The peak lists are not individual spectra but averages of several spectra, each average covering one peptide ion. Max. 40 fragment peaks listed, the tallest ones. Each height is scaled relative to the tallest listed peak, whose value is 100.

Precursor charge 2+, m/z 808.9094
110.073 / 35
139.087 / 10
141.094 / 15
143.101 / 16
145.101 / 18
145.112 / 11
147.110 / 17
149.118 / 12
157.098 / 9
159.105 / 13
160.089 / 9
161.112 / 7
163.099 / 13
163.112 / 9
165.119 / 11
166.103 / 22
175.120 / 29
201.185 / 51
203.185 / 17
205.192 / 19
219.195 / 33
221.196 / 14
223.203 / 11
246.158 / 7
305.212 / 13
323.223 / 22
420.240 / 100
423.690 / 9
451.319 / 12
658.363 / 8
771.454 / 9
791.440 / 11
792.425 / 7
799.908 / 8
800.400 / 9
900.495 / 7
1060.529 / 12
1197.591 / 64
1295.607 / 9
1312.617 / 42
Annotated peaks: 175.120 y1; 246.158 y2; 658.363 y6; 771.454 y7; 900.495 y8; 1060.529 y9; 1197.591 y10; 420.240 b1; 799.908 precursor-H2O^2; 800.400 precursor-NH3^2; 110.073 imm. H; 305.212 whole tag
Peptide candidates:
  (itraq8)-N(deam)HC(cam)EILQGNAR (prob. 0.99)
Theoretical neutral mass: 1615.8043 Da | Cleavages seen: 7 of 10 | Order taken from the database: L6-N9

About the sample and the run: The sample material stems from Escherichia coli. Fragmentation used: HCD.